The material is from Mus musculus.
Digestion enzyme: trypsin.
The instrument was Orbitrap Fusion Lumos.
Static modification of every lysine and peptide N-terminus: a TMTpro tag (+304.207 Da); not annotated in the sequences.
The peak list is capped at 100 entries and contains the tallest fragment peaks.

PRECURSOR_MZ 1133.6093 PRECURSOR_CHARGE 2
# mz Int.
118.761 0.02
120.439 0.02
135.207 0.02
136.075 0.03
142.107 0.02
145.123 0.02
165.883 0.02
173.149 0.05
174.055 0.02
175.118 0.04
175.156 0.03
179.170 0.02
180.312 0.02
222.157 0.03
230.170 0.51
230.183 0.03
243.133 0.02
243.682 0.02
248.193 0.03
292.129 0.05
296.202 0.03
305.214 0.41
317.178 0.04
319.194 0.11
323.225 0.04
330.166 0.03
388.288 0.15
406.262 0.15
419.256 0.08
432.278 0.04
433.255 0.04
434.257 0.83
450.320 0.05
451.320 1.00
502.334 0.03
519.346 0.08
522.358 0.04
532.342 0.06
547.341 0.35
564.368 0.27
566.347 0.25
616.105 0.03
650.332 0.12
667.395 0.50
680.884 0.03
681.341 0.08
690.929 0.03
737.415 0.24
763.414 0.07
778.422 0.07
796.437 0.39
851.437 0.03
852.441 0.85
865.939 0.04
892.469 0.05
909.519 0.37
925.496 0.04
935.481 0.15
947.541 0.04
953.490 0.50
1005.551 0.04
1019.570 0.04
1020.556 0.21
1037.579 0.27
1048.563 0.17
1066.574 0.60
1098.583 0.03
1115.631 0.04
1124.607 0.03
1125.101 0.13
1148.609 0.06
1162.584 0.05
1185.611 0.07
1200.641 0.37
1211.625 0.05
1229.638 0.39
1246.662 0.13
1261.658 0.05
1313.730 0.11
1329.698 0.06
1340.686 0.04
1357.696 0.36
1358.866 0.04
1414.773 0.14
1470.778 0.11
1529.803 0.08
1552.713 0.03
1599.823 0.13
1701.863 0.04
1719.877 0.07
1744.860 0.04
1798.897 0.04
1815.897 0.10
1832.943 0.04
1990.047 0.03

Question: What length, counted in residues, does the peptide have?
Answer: Number of residues: 13.

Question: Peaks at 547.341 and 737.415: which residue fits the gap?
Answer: The separation is 190.074, consistent with tryptophan (W) with oxidation to kynurenine at residue mass 190.074.

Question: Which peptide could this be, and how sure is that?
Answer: ELW[Trp->Kynurenin]DTLYQLETDK (probable, 90%)

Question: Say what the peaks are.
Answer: 451.32: y1, 852.44: b4, 434.26: b1, 1066.57: b6, 667.40: y3, 953.49: b5, 305.21: whole tag, 1229.64: b7, 796.44: y4, 909.52: y5, 1200.64: y7, 1357.70: b8, 547.34: b2, 1037.58: y6, 566.35: y2, 737.42: b3, 1020.56: y6-NH3, 1048.56: b6-H2O, 935.48: b5-H2O, 406.26: a1, 1414.77: y9, 1599.82: b10, 1125.10: precursor-NH3 2+, 1313.73: y8, 1470.78: b9, 1815.90: b12, 1529.80: y10, 519.35: a2, 1719.88: y11, 778.42: y4-H2O, 1329.70: a8, 1211.63: b7-H2O, 292.13: internal-YQ, 1019.57: y6-H2O, 925.50: a5, 1701.86: y11-H2O, 330.17: internal-DTL, 851.44: y11-H2O 2+, 1124.61: precursor-H2O 2+, 136.08: immonium Y, 243.13: internal-LE

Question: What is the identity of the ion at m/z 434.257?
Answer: The peak at m/z 434.257 belongs to b1, i.e. the first residue (E), charge 1+.

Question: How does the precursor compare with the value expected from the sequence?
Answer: The m/z calculates to 1133.6086, so the error is +0.6 ppm.

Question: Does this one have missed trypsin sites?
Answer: Count: 0.

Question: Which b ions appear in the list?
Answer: b1, b2, b3, b4, b5, b6, b7, b8, b9, b10 and b12.